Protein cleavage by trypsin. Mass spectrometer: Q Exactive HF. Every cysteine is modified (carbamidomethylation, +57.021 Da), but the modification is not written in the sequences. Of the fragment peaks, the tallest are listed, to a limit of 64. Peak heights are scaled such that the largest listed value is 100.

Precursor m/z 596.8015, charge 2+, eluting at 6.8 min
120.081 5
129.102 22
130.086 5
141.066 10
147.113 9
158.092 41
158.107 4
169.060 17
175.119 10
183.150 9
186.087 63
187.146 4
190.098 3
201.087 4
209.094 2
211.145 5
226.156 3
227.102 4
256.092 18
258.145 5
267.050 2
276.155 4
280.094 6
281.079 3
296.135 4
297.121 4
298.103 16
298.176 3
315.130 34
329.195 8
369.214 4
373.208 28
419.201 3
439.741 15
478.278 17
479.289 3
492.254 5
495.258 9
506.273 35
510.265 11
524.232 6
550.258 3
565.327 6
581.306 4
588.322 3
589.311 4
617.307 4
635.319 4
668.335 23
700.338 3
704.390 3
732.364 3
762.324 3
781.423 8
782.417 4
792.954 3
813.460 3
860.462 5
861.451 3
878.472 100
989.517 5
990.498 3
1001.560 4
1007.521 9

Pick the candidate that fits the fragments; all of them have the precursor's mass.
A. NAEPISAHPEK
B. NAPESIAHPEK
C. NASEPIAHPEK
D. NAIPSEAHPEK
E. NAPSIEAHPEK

A, peptide NAEPISAHPEK.

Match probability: 0.99
Annotated peaks: 129.102 [y(1)-H2O], 130.086 [y(1)-NH3], 147.113 [y(1)], 158.092 [a(2)], 169.060 [b(2)-NH3], 183.150 [int PI-CO], 186.087 [b(2)], 201.087 [int AE], 209.094 [int EP-H2O], 211.145 [int PI], 227.102 [int EP], 258.145 [y(2)-H2O], 276.155 [y(2)], 296.135 [int SAH], 297.121 [b(3)-H2O], 298.103 [b(3)-NH3], 298.176 [int PIS], 315.130 [b(3)], 369.214 [int PISA], 373.208 [y(3)], 439.741 [y(8)++], 492.254 [y(4)-H2O], 495.258 [y(9)-H2O++], 506.273 [int PISAH], 510.265 [y(4)], 581.306 [y(5)], 668.335 [y(6)], 781.423 [y(7)], 860.462 [y(8)-H2O], 861.451 [y(8)-NH3], 878.472 [y(8)], 989.517 [y(9)-H2O], 990.498 [y(9)-NH3], 1007.521 [y(9)]